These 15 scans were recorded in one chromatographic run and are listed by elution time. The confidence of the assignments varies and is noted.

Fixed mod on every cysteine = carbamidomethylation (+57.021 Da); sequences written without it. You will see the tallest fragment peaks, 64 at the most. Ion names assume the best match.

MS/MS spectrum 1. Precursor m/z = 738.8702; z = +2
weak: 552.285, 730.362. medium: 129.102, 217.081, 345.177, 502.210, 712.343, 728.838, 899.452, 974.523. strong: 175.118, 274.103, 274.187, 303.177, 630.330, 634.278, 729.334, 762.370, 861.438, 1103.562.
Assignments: 175.118 y1 +R, 303.177 y2 +Q, 634.278 y5 +SDE, 762.370 y6 +K, 861.438 y7 +V, 974.523 y8 +I, 1103.562 y9 +E, 552.285 y9^2+, 630.330 y11^2+ +GV, 217.081 b2 +SE, 274.103 b3 +G, 502.210 b5 +VE
Ranked matches:
* SEGVEIVKSDEQR with an M+1 precursor (very high)
Modifications: none; Monoisotopic mass: 1474.7264 Da; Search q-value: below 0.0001; From protein: UPF0313 protein PP_4872 (PP_4872, Q88DF3); Protein positions: 624-636; Organism: Pseudomonas putida; Neutral mass: 1475.726 Da (M+1 peak); Stretches of unproven order: S1-E2, S9-E11

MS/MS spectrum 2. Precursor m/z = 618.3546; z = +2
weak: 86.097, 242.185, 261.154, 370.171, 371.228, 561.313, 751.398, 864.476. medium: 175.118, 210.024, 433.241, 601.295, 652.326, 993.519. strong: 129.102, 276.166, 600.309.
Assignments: 652.326 y6, 751.398 y7 +V, 864.476 y8 +I, 993.519 y9 +E, 561.313 y10^2+ +K, 242.185 b2 +IK, 371.228 b3 +E, 129.102 y1-H2O, 86.097 Imm-L/I
Ranked matches:
* IKEIVPSYGTK with an M+1 precursor (very high)
Modifications: none; Monoisotopic mass: 1233.6969 Da; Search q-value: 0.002; From protein: Probable malate:quinone oxidoreductase 2 (mqo2, Q88NF9); Protein positions: 466-476; Organism: Pseudomonas putida; Neutral mass: 1234.695 Da (M+1 peak); Stretches of unproven order: P6-K11

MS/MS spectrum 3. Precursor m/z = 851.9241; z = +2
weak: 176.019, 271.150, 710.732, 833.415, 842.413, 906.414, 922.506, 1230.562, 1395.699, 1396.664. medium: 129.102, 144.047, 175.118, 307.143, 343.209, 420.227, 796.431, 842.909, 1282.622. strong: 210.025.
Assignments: 307.143 y2 +CK, 420.227 y3 +L, 271.150 b2 +NR, 922.506 b9, 1282.622 b12 +CAE, 1395.699 b13 +L, 129.102 y1-H2O, 842.413 parent-H2O^2+, 842.909 parent-NH3^2+
Ranked matches:
* NRPAEVLAACAELCK with an M+1 precursor (high)
Modifications: only the fixed ones; Monoisotopic mass: 1700.8338 Da; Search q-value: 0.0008; From protein: Response regulator/TPR domain protein (PP_0768, Q88PT0); Protein positions: 144-158; Organism: Pseudomonas putida; Neutral mass: 1701.834 Da (M+1 peak); Stretches of unproven order: N1-R2, P3-A9, C10-E12, C14-K15

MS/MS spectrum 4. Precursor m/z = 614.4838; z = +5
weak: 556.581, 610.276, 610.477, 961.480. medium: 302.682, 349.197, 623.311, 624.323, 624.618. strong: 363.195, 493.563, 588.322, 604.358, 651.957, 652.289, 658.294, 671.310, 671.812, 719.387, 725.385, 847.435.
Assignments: 604.358 y5, 719.387 y6 +D, 847.435 y8 +GA, 961.480 y9 +N, 302.682 b6^2+, 610.477 parent-H2O^5+
Ranked matches:
* KAGFVTHPMDMEHMGFGTMNGADGRPFK with an M+2 precursor (low)
Neutral mass: 3067.383 Da (M+2 peak)

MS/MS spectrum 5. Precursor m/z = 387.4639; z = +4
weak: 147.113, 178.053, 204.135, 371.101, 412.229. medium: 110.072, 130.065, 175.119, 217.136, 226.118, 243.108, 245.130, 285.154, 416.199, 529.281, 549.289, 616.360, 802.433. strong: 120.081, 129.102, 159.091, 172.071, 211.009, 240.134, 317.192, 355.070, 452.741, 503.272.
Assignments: 147.113 y1 +K, 204.135 y2 +G, 412.229 y4 +HA, 549.289 y5 +H, 452.741 y9^2+, 245.130 b2 +ML, 416.199 b4 +GN, 529.281 b5 +L, 129.102 y1-H2O, 217.136 a2, 110.072 Imm-H
Ranked matches:
* MLGNLIGNALHHAGK with an M+1 precursor (very high)
Modifications: none; Monoisotopic mass: 1544.8246 Da; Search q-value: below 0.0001; From protein: histidine kinase (envZ, Q88R86); Protein positions: 326-340; Organism: Pseudomonas putida; Neutral mass: 1545.826 Da (M+1 peak); Stretches of unproven order: M1-L2, G3-N4, G7-L10, H12-A13

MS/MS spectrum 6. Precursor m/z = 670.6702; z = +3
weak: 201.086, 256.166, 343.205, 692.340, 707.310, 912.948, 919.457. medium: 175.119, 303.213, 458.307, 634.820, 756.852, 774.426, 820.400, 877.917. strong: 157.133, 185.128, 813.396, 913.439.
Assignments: 175.119 y1 +R, 458.307 y4 +AVI, 634.820 y10^2+, 692.340 y11^2+ +D, 756.852 y12^2+ +E, 813.396 y13^2+ +L, 877.917 y14^2+ +E, 913.439 y15^2+ +A, 185.128 b2 +AL, 256.166 b3 +A, 157.133 a2, 201.086 internal AE
Ranked matches:
* ALAELEDNFRYN[Deamidated]DAVIR (low)
* ALAELEDN[Deamidated]FRYNDAVIR (low)
Localization is not certain.
From protein: Small ribosomal subunit protein bS6 (rpsF, Q88DE8); Protein positions: 70-86; Organism: Pseudomonas putida; Neutral mass: 2008.989 Da

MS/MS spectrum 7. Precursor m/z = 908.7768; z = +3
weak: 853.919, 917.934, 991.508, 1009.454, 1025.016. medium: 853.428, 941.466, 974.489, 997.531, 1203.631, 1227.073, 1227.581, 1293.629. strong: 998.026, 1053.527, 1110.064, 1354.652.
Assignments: 853.428 y14^2+, 974.489 y16^2+ +LE, 1025.016 y17^2+ +T, 1053.527 y18^2+ +G, 1110.064 y19^2+ +L
Ranked matches:
* TGCSVLGTLEPELTFEAQRDKTDR with an M+1 precursor (moderate)
* TGCSVLGTLEPELTFDAQREKTDR with an M+1 precursor (very low)
The evidence is split between these peptides.
Neutral mass: 2723.309 Da (M+1 peak)

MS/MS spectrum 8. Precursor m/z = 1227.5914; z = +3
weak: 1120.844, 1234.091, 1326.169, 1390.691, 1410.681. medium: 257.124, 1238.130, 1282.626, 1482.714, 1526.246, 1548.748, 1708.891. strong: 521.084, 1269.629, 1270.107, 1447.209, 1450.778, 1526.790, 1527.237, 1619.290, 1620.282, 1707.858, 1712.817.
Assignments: 1282.626 y12, 1410.681 y14 +GA, 1234.091 y24^2+, 1269.629 y25^2+ +A, 1326.169 y26^2+ +I, 1447.209 y29^2+ +NGA, 1482.714 y30^2+ +A, 1526.246 y31^2+ +S, 1619.290 y32^2+ +W, 257.124 b3 +NAA
Ranked matches:
* NAAGEWSANGAIANADGVKLDMLGATQYNASSAEIAK with an M+1 precursor (high)
Modifications: none; Monoisotopic mass: 3678.7584 Da; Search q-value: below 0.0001; From protein: Flagellar hook protein FlgE (flgE, Q88ER5); Protein positions: 280-316; Organism: Pseudomonas putida; Neutral mass: 3679.752 Da (M+1 peak); Stretches of unproven order: N1-A3, G4-E5, N9-A11, N14-L23, G24-A25, T26-K37

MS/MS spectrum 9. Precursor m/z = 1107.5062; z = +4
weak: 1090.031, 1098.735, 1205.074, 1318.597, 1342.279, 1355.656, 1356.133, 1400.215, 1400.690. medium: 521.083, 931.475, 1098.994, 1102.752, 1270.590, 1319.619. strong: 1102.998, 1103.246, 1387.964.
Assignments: 931.475 y17^2+, 1090.031 y19^2+ +WM, 1205.074 y21^2+ +N[Deamidated]D, 1270.590 y22^2+ +M, 1355.656 y24^2+ +AV, 1318.597 y34^3+, 1342.279 y35^3+ +A, 1387.964 y36^3+ +H, 1102.998 parent-H2O^4+, 1103.246 parent-NH3^4+
Ranked matches:
* QHHAFAEMEYTEDKAVMN[Deamidated]DWMPLMMPGRPADQHIAATR (very low)
* QHHAFAEMEYTEDKAVMNDWMPLMMPGRPADQHIAATR with an M+1 precursor (very low)
The extra dalton could be deamidation or an isotope peak.
Neutral mass: 4425.996 Da

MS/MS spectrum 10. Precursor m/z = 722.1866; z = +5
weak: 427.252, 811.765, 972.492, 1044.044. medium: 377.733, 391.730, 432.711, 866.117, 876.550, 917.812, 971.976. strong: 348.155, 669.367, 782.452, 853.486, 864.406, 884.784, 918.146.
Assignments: 876.550 y7, 884.784 y23^3+, 917.812 y24^3+ +V, 669.367 b6, 782.452 b7 +L, 391.730 b7^2+, 853.486 b8 +A, 427.252 b8^2+, 918.146 y24^3+ 13C
Ranked matches:
* LVRGENLAVGYFAQHQLDSLDDKASPLLHLQR with an M+3 precursor (low)
Neutral mass: 3605.897 Da (M+3 peak)

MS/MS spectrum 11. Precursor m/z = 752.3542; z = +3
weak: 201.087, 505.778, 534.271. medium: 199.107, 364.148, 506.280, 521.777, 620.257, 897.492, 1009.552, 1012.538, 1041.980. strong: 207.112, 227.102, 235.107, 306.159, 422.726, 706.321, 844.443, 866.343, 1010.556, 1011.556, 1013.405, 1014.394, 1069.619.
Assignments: 306.159 y2 +MR, 534.271 y4 +ID, 706.321 y6 +GD, 866.343 y7 +C, 1013.405 y8 +F, 620.257 y10^2+ +PE, 1041.980 y17^2+
Ranked matches:
* GLPPVHLWNPEFCGDIDMR with an M+2 precursor (low)
* GLPPVHLWN[Deamidated]PEFCGDIDMR with an M+1 precursor (very low)
The extra dalton could be deamidation or an isotope peak.
From protein: DUF1285 domain-containing protein (PP_1971, Q88LG2); Protein positions: 25-43; Organism: Pseudomonas putida; Neutral mass: 2254.041 Da (M+2 peak)

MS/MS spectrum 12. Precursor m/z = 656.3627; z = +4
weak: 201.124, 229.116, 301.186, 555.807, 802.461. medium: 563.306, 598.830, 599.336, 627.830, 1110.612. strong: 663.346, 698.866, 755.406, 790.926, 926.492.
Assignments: 563.306 y10^2+, 627.830 y11^2+ +E, 663.346 y12^2+ +A, 698.866 y13^2+ +A, 755.406 y14^2+ +L, 790.926 y15^2+ +A, 926.492 b8, 1110.612 b10 +LA, 555.807 b10^2+
Ranked matches:
* SEPRLETLLALAAENRVPVGQAER with an M+3 precursor (high)
Modifications: none; Monoisotopic mass: 2618.4140 Da; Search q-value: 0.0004; From protein: 23S rRNA (guanosine-2'-O-)-methyltransferase RlmB (rlmB, Q88DE7); Protein positions: 34-57; Organism: Pseudomonas putida; Neutral mass: 2621.422 Da (M+3 peak); Stretches of unproven order: S1-L8, N15-R24

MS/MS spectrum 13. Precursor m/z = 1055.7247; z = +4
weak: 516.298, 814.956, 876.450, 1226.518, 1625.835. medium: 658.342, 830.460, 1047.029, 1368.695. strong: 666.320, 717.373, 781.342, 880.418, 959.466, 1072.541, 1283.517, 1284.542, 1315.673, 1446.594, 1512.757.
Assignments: 666.320 y6, 781.342 y7 +D, 880.418 y8 +V, 1226.518 y11 +CDA, 1283.517 y12 +G, 1446.594 y13 +Y
Ranked matches:
* SKGGEQGAM[Oxidation]LIGWSGDNGDPDNWLGTLYGCDAVDGNNFSK with an M+1 precursor (very low)
* SKGGEQGAMLIGWSGDNGDPDNW[Oxidation]LGTLYGCDAVDGNNFSK with an M+1 precursor (very low)
* SKGGEQGAMLIGW[Oxidation]SGDNGDPDNWLGTLYGCDAVDGNNFSK with an M+1 precursor (very low)
* SKGGEQGAM[Oxidation]LIGWSGDN[Deamidated]GDPDNWLGTLYGCDAVDGNNFSK (very low)
Neutral mass: 4218.870 Da (M+1 peak)

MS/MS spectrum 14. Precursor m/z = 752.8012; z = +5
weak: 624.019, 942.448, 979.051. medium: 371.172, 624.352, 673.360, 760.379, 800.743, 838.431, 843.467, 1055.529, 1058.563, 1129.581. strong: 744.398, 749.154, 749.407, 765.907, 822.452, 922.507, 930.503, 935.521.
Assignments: 673.360 y5, 744.398 y6 +A, 843.467 y7 +V, 930.503 y8 +S, 1058.563 y9 +Q, 1129.581 y10 +A
Ranked matches:
* QMGVPVHINIEEIRKPELDAM[Oxidation]LVAQSVAQQLER with an M+2 precursor (very low)
* QM[Oxidation]GVPVHINIEEIRKPELDAMLVAQSVAQQLER with an M+2 precursor (very low)
Localization is not certain.
Neutral mass: 3758.970 Da (M+2 peak)

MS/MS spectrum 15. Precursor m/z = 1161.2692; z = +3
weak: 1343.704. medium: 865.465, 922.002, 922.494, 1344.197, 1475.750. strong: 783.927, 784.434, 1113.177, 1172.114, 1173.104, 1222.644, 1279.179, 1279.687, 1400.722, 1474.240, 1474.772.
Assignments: 783.927 y14^2+, 865.465 y15^2+ +Y, 922.002 y16^2+ +L, 1172.114 y21^2+, 1222.644 y22^2+ +T, 1279.179 y23^2+ +L, 1343.704 y24^2+ +E, 1400.722 y25^2+ +N, 1474.240 y26^2+ +F, 784.434 y14^2+ 13C, 1279.687 y23^2+ 13C, 1344.197 y24^2+ 13C
Ranked matches:
* IFNSAFNELTGNTLDLYPASLRPTIEALNER with an M+2 precursor (high)
Modifications: none; Monoisotopic mass: 3478.7732 Da; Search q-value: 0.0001; From protein: Glutathionyl-hydroquinone reductase (gqr, Q88FT4); Protein positions: 146-176; Organism: Pseudomonas putida; Neutral mass: 3480.786 Da (M+2 peak); Stretches of unproven order: I1-A5, G11-D15, P18-R31

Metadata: Sample origin: Pseudomonas putida KT2440. Conditions of this sample: strain: PaW85 (KT2440 isogenic); material: whole cells; genotype: truA deletion; medium: M9 glucose + casamino acids; time: mid-log phase. Enzymatic digestion was performed using trypsin. Instrument used: LTQ Orbitrap XL.